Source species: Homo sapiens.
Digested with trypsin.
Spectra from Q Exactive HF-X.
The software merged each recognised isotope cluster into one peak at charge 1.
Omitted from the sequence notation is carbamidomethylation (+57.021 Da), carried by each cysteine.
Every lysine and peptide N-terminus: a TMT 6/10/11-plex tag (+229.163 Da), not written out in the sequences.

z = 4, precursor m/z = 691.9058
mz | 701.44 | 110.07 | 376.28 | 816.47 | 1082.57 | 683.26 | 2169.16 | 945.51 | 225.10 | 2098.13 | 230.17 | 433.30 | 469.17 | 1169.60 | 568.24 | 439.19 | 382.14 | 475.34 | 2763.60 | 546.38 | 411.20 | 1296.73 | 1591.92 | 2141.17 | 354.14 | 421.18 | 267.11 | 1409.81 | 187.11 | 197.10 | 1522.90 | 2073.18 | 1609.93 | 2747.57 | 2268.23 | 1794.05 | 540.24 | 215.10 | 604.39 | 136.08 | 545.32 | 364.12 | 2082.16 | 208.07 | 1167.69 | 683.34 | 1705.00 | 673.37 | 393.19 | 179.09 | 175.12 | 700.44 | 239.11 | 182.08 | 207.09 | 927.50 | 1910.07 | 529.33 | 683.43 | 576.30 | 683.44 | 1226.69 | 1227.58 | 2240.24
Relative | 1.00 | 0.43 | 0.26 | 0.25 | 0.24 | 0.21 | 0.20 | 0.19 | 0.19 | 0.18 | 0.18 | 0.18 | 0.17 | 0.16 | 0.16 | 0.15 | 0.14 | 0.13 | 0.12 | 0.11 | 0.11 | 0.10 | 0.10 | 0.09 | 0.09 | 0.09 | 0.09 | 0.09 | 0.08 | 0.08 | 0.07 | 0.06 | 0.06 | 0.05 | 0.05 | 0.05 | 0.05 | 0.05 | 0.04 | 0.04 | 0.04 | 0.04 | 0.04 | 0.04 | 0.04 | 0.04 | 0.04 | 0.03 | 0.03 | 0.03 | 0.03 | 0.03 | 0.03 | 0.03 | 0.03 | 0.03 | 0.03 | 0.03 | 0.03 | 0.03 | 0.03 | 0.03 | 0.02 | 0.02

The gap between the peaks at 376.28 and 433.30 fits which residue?
The gap is 57.02, which matches glycine (G), residue mass 57.02.

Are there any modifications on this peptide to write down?
Modifications to report: none.

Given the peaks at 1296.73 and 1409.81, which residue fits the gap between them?
Gap: 113.08 | Match: leucine or isoleucine (L/I) | Residue mass: 113.08

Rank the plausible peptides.
SAVADKHELLSLASSNHLGK (near certain, 99%)

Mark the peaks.
110.07: imm H | 376.28: y_1+ | 230.17: tag ion | 433.30: y_2+ | 546.38: y_3+ | 1296.73: b_8+ | 1591.92: b_11-H2O+ | 1409.81: b_9+ | 1522.90: b_10+ | 1609.93: b_11+ | 1794.05: b_13+ | 2082.16: b_16+ | 1167.69: b_7+ | 1705.00: b_12-H2O+ | 673.37: b_5+ | 683.44: y_4+

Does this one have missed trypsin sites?
Yes, 1; the enzyme did not cut after K6.

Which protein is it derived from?
Eukaryotic translation initiation factor 3 subunit H (EIF3H, O15372), residues 222 to 241.